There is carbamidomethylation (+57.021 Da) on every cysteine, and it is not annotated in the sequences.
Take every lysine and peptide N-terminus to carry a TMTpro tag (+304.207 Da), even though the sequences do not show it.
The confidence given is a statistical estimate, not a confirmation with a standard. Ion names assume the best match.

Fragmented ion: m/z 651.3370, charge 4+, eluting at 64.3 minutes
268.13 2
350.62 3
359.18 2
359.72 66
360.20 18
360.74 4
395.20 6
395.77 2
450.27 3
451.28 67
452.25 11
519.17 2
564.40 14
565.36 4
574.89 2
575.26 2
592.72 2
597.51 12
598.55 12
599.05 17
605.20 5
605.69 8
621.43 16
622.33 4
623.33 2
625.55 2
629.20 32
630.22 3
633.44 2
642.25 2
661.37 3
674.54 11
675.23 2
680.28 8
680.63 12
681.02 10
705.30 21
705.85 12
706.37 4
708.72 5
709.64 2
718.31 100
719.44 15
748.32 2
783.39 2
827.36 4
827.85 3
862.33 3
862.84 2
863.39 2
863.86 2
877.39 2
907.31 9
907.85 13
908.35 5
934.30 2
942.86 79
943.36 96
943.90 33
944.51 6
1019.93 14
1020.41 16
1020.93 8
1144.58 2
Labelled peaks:
y1 +K	451.28
y2 +L	564.40
y3 +G	621.43
y4 +P	718.31
y4^2	359.72
y5^2 +A	395.20
y8^2 +PFC	597.51
b4	633.44
b6 +DE	877.39
b10^2	705.30
b12^2 +PF	827.36
b13^2 +C	907.85
b14^2 +A	943.36
b16^2 or y15-H2O^2	1019.93
y1 isotope	452.25
y2 isotope	565.36
y3 isotope	622.33
y4 isotope	719.44
Top candidate: VAASDECESRPFCAPGLK
Conf.: 0.99
Modifications: only the fixed ones; Chemical formula: C99[13C]14H182N26[15N]4O35S2; Theoretical neutral mass: 2601.3176 Da; Precursor error: +0.5 ppm; Cleavages seen: 9 of 17; Organism: Streptomyces formicae; Stretches of unproven order: V1-S4, D5-E6, C7-R10, P11-F12

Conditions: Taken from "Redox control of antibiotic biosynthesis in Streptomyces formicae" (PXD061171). The analysed material came from Streptomyces formicae. Experimental condition: material: whole-cell biomass; medium: SFM agar; time: 5 days growth. The proteins had been digested by trypsin. Peptides were fragmented with CID and the spectra were recorded on Orbitrap Eclipse. Fragment tolerance: 0.5 m/z.